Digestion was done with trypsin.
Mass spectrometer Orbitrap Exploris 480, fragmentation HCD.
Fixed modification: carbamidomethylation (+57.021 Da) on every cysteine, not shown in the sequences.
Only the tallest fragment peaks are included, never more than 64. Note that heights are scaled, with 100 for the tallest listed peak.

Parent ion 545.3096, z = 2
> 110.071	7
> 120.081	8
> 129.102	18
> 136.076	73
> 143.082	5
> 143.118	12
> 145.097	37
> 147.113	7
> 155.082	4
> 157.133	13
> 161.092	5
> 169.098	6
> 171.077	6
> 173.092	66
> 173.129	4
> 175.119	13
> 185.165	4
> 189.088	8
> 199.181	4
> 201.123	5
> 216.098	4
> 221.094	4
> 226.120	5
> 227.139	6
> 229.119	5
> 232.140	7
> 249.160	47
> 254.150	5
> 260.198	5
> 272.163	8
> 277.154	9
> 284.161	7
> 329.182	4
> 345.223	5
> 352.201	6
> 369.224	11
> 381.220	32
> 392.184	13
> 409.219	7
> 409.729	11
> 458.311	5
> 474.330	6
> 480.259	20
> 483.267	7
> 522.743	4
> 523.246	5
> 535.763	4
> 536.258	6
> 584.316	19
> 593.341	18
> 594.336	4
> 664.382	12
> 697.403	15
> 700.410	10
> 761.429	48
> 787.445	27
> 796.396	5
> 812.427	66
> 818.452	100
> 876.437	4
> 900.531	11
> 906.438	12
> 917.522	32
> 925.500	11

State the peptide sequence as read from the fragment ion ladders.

Taking the precursor at m/z 545.3096 with its charge of 2+, we get a neutral mass of 1088.605 Da.

Stepping through the y ions from the C-terminus, beginning from water plus a proton (19.018):
y1 175.119: +156.101 = R
y3 409.219: +234.100 = a gap (could be A + Y, or F + S, or H + P, in either order)
y4 480.259: +71.040 = A
y5 593.341: +113.082 = L/I
y6 664.382: +71.041 = A
y7 761.429: +97.047 = P
y8 818.452: +57.023 = G
y9 917.522: +99.070 = V
How far from the last y ion to MH+? 172.09 = a gap (could be A + T, in either order)

We read the b series from the N-terminus, starting from a proton (1.007):
b2 173.092: +172.085 = a gap (could be A + T, in either order)
b3 272.163: +99.071 = V
b4 329.182: +57.019 = G

Sequence with mass gaps: (172.085 Da)VGPALA(234.100 Da)R. L = Leu or Ile.

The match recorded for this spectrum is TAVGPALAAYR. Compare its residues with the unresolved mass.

TA accounts for the 172.085 gap (calc. 172.085).
AY accounts for the 234.100 gap (calc. 234.100).
The peptide's calculated mass is 1088.598 Da.

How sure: confident
Peaks accounted for: 175.119 = y1+; 409.219 = y3+; 480.259 = y4+; 593.341 = y5+; 664.382 = y6+; 761.429 = y7+; 381.220 = y7++; 818.452 = y8+; 409.729 = y8++; 917.522 = y9+; 173.092 = b2+; 272.163 = b3+; 329.182 = b4+; 155.082 = b2-H2O+; 254.150 = b3-H2O+; 145.097 = a2+; 143.082 = internal AA; 169.098 = internal PA; 226.120 = internal GPA; 136.076 = Imm-Y